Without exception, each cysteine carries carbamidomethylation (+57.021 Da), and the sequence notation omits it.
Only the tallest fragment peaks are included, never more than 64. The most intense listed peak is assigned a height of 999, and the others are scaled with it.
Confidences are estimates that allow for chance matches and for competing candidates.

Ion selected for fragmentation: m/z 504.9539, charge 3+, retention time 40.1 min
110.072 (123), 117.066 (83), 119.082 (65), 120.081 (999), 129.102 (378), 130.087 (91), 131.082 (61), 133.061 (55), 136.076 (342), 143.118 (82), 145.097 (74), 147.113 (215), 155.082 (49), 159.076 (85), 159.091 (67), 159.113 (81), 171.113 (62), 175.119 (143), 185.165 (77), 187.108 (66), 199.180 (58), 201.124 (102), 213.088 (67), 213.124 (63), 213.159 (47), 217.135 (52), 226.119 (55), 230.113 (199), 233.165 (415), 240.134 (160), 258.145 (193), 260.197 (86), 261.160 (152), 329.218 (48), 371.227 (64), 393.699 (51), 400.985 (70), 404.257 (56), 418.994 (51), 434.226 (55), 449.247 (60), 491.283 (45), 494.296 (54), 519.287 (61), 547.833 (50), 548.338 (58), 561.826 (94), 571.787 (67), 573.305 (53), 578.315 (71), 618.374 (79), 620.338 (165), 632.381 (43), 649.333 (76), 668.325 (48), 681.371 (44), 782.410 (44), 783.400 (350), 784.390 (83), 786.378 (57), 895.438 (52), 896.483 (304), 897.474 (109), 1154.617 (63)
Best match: FLVSAVLYTDTKR, probability 99%
Calculated monoisotopic mass: 1511.8348 Da
Precursor mass error: +3.4 ppm
Matched intensity: 54%
Bonds covered: 7 of 12
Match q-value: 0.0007
Protein: Bifunctional folate synthesis protein (folK, B0MBL6)
Location: 28-40
Protein's organism: Anaerostipes caccae
Peak labels:
175.119	y1
404.257	y3
519.287	y4
620.338	y5
783.400	y6
896.483	y7
261.160	b2
233.165	a2
131.082	internal SA-CO
143.118	internal AV-CO
159.076	internal SA
159.113	internal VS-CO
171.113	internal AV
185.165	internal LV-CO
187.108	internal VS
213.159	internal LV
240.134	internal VSA-H2O
258.145	internal VSA
371.227	internal LVSA
120.081	imm. F
136.076	imm. Y

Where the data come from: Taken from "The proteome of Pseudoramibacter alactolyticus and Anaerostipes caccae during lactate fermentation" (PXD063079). The study covers Anaerostipes caccae and Pseudoramibacter alactolyticus. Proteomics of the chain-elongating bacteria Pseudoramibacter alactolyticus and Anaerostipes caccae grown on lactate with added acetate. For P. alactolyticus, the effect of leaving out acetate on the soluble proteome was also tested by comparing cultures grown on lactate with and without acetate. Recorded for this sample: material: cells; time: mid-exponential phase. The digesting enzyme was trypsin. These are HCD spectra acquired on Q Exactive.